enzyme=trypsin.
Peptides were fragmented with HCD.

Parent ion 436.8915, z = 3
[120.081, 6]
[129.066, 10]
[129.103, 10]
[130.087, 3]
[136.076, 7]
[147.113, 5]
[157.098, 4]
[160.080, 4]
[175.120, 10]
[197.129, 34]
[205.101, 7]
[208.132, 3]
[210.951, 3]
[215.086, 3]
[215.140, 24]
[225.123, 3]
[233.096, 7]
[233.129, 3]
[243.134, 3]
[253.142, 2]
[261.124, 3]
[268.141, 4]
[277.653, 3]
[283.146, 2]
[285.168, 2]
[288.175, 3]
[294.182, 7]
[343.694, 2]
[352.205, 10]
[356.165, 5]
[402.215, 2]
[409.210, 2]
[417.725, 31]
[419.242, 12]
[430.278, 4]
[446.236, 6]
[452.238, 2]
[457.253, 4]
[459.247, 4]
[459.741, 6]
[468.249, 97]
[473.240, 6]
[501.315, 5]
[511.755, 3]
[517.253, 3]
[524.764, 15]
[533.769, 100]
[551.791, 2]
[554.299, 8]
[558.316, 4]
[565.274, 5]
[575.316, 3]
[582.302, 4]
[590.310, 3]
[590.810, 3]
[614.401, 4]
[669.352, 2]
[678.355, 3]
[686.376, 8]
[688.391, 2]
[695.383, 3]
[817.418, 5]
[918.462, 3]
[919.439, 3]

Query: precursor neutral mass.
Evaluating 3 × (m/z − 1.00728) gives 1307.653 Da.

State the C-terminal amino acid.
Arginine [R].

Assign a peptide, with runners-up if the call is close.
EIMTMQRPFR, very high, 99%

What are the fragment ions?
120.08	imm. F
175.12	y1
205.10	int MT-CO
215.09	int MT-H2O
215.14	a2
225.12	b2-H2O
233.10	int MT
243.13	b2
285.17	int QR
288.18	y4²⁺
343.69	y5-NH3²⁺
352.21	y5²⁺
356.17	b3-H2O
402.22	y3-NH3
409.21	y6-NH3²⁺
417.73	y6²⁺
419.24	y3
459.25	y7-H2O²⁺
459.74	y7-NH3²⁺
468.25	y7²⁺
517.25	int TMQR
524.76	y8-H2O²⁺
533.77	y8²⁺
558.32	y4-NH3
590.31	y9²⁺
590.81	y9²⁺ 13C
686.38	y5-NH3
817.42	y6-NH3
918.46	y7-NH3

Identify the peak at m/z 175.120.
That peak, m/z 175.120, is y1: the last residue (R), charge 1+.